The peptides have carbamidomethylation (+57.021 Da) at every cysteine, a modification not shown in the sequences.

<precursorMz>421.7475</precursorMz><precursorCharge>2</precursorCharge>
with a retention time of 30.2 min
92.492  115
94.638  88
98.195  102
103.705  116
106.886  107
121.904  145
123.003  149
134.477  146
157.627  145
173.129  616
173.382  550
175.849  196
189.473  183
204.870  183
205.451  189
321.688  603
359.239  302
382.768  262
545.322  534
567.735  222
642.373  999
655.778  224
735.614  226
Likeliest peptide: TVPWLAR
How sure: 0.90
Mods: none | Theoretical neutral mass: 841.4810 Da | Mass error: -0.7 ppm | Bond coverage: 3 of 6 | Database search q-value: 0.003 | From protein: (S)-mandelate dehydrogenase (mdlB1, A0A0D8FUZ0) | Position in protein: 2-8 | Precursor neutral mass: 841.480 Da
Peak labels:
92.492  115 unassigned
94.638  88 unassigned
98.195  102 unassigned
103.705  116 unassigned
106.886  107 unassigned
121.904  145 unassigned
123.003  149 unassigned
134.477  146 unassigned
157.627  145 unassigned
173.129  616 a2
173.382  550 unassigned
175.849  196 unassigned
189.473  183 unassigned
204.870  183 unassigned
205.451  189 unassigned
321.688  603 y5++
359.239  302 y3
382.768  262 unassigned
545.322  534 y4
567.735  222 unassigned
642.373  999 y5
655.778  224 unassigned
735.614  226 unassigned

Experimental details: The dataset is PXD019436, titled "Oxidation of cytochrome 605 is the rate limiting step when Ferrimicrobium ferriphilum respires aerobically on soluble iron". Species: Ferrimicrobium acidiphilum DSM 19497. Recorded for this sample: strain: DSM 19497; material: cells. Protease for the digest: trypsin. Setup: Orbitrap Fusion, HCD.